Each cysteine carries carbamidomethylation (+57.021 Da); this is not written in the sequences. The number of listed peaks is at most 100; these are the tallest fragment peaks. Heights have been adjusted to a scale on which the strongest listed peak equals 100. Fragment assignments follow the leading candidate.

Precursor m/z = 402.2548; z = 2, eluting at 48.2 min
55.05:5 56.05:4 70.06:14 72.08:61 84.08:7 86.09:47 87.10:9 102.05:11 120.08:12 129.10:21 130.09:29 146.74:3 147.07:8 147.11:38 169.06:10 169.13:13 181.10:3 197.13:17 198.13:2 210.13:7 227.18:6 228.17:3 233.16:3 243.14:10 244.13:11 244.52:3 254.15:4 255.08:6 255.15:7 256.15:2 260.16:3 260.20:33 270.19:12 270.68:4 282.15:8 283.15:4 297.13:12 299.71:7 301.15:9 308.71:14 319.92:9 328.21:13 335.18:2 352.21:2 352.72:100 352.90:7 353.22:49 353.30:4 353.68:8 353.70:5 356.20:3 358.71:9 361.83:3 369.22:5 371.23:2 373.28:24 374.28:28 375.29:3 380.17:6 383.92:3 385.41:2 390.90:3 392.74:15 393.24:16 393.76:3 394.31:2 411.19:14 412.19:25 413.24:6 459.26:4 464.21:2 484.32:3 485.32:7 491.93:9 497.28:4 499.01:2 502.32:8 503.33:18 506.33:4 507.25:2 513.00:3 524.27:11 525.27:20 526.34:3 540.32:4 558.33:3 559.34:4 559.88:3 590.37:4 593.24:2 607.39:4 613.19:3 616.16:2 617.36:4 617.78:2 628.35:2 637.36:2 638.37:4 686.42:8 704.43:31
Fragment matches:
y1 +K	147.11
y3 +FV	393.24
y4 +I	506.33
y5 +T	607.39
y6 +P	704.43
y6^2	352.72
b2 +VP	197.13
b5 +TIF	558.33
y1-H2O	129.10
y1-NH3	130.09
y2-H2O	228.17
y6-H2O	686.42
b5-H2O	540.32
a2	169.13
int PTIF	459.26
P immonium	70.06
V immonium	72.08
L/I immonium	86.09
F immonium	120.08
Match: VPTIFVK (0.98)
Mods: none
Chemical formula: C40H66N8O9
Theoretical neutral mass: 802.4953 Da
Precursor mass error: -0.3 ppm
Share of listed intensity explained: 41%
Bond coverage: 6 of 6

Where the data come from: Sampled organism(s): Morus alba. Enzymatic digestion was performed using trypsin. Run on 6550 iFunnel Q-TOF LC/MS, fragmented with CID.